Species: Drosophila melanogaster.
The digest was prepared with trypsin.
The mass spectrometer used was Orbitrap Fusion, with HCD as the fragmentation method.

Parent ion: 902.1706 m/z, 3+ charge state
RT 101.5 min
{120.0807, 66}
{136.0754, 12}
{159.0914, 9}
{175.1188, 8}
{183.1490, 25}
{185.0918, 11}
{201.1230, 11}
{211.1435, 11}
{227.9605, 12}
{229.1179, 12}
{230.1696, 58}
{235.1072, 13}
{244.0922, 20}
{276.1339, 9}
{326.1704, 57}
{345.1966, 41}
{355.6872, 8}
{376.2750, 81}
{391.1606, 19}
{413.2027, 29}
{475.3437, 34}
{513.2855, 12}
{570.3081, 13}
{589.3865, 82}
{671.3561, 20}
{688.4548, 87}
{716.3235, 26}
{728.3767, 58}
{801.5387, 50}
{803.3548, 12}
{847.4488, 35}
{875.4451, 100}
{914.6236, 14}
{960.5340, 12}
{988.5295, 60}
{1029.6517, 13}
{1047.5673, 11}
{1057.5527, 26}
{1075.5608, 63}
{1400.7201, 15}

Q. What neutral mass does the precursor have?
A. That works out to 2703.490 Da: (m/z − 1.00728) × 3.

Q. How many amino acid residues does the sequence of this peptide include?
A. 21 amino acid residues.

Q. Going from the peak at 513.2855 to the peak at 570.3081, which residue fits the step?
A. Gap of 57.0226 observed, consistent with residue mass 57.0215 for glycine (G).

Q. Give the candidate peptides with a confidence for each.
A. (tmt)-DPAGTGFISPLDFQDIIVNVK(tmt) (very strong)

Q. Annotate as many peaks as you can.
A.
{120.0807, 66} [Imm-F]
{136.0754, 12} [?]
{159.0914, 9} [?]
{175.1188, 8} [?]
{183.1490, 25} [internal-PL-CO]
{185.0918, 11} [internal-SP]
{201.1230, 11} [internal-IS]
{211.1435, 11} [internal-PL]
{227.9605, 12} [?]
{229.1179, 12} [internal-LD]
{230.1696, 58} [cleaved tag]
{235.1072, 13} [?]
{244.0922, 20} [internal-QD]
{276.1339, 9} [internal-FQ]
{326.1704, 57} [internal-PLD]
{345.1966, 41} [b(1)]
{355.6872, 8} [?]
{376.2750, 81} [y(1)]
{391.1606, 19} [internal-DFQ]
{413.2027, 29} [internal-SPLD]
{475.3437, 34} [y(2)]
{513.2855, 12} [b(3)]
{570.3081, 13} [b(4)]
{589.3865, 82} [y(3)]
{671.3561, 20} [b(5)]
{688.4548, 87} [y(4)]
{716.3235, 26} [internal-PLDFQD]
{728.3767, 58} [b(6)]
{801.5387, 50} [y(5)]
{803.3548, 12} [?]
{847.4488, 35} [a(7)]
{875.4451, 100} [b(7)]
{914.6236, 14} [y(6)]
{960.5340, 12} [a(8)]
{988.5295, 60} [b(8)]
{1029.6517, 13} [y(7)]
{1047.5673, 11} [a(9)]
{1057.5527, 26} [b(9)-H2O]
{1075.5608, 63} [b(9)]
{1400.7201, 15} [b(12)]